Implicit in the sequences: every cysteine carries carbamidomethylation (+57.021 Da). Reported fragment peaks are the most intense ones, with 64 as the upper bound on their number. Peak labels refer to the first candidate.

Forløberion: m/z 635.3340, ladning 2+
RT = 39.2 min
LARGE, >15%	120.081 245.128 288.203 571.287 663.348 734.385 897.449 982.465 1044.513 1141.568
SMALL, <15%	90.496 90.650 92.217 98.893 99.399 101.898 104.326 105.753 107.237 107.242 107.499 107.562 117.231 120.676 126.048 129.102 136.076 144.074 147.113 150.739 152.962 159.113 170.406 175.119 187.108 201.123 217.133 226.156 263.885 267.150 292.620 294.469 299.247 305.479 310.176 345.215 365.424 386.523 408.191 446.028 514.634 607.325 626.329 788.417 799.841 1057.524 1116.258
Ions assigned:
175.119: y1 +R
288.203: y2 +I
663.348: y5 +PYD
734.385: y6 +A
897.449: y7 +Y
1044.513: y8 +F
1141.568: y9 +P
571.287: y9^2+
226.156: b2 +KP
607.325: b5 +FYA
982.465: b8 +PYD
626.329: p-18^2+
217.133: int. PF-28
245.128: int. PF
408.191: int. PFY
120.081: imm F
136.076: imm Y
First choice: KPFYAPYDIR
Certainty: firm, 99%
Modified residues: none
Molecular formula: C62H88N14O15
Error: -1.5 ppm
Matched intensity: 60%
Bonds covered: 7 of 9
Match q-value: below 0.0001
Measured neutral mass: 1268.653 Da

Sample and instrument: Species of origin: Prevotella intermedia ATCC 25611 = DSM 20706. Experimental condition: strain: ATCC 25611; medium: brain-heart infusion and tryptic soy broth with hemin, vitamin K and cysteine; time: 24 h growth. The sample was digested using trypsin. The instrument in this experiment was Orbitrap Fusion Lumos.